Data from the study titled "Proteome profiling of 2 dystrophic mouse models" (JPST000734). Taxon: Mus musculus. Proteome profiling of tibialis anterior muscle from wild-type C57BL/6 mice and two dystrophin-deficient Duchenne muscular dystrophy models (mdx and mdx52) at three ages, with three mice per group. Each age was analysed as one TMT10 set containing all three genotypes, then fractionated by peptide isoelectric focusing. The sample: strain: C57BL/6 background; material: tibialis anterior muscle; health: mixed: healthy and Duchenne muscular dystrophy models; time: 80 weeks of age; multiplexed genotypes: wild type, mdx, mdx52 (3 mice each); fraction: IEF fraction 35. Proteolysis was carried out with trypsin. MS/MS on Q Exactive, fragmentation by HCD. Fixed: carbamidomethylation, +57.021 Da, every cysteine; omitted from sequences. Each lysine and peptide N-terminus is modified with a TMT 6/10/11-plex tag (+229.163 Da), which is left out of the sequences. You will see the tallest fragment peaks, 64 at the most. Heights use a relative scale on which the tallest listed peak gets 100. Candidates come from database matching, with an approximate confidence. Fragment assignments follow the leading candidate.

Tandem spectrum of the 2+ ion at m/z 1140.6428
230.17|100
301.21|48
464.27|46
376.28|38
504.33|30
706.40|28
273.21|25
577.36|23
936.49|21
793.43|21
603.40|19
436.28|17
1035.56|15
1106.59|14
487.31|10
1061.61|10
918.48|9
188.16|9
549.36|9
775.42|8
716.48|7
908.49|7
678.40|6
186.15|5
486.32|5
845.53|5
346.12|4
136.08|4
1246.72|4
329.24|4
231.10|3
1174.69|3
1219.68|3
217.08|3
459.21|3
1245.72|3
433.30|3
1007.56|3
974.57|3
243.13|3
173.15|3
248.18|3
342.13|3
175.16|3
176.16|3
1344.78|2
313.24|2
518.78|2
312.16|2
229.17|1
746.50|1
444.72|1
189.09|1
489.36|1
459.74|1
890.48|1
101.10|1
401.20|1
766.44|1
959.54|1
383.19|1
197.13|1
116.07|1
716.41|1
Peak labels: y1 (376.28), y2 (504.33), y3 (603.40), y4 (716.48), y5 (845.53), y6 (974.57), y7 (1061.61), y8 (1174.69), y9 (1245.72), y10 (1344.78), b1 (301.21), b2 (464.27), b3 (577.36), b4 (706.40), b5 (793.43), b6 (936.49), b7 (1035.56), b8 (1106.59), b9 (1219.68), y2-H2O (486.32), y2-NH3 (487.31), b5-H2O (775.42), b6-H2O (918.48), a1 (273.21), a2 (436.28), a3 (549.36), a4 (678.40), a6 (908.49), a7 (1007.56), internal ES-CO (189.09), internal ES (217.08), internal SE(me) (231.10), internal LE (243.13), internal SEE (346.12), internal SE(me)VA (401.20), internal ESE(me)V (459.21), imm. Y (136.08), intact tag (230.17), y9 isotope (1246.72)
Possible peptides: {"AYLESE(me)VAISEELVQK": 0.90}
Calculated mass: 2279.2666 Da; Explained intensity: 91%; Bond coverage: 15 of 15; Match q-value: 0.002; Protein match: Reticulon-4 (Rtn4, Q99P72); Residues: 1045-1060; Order taken from the database: none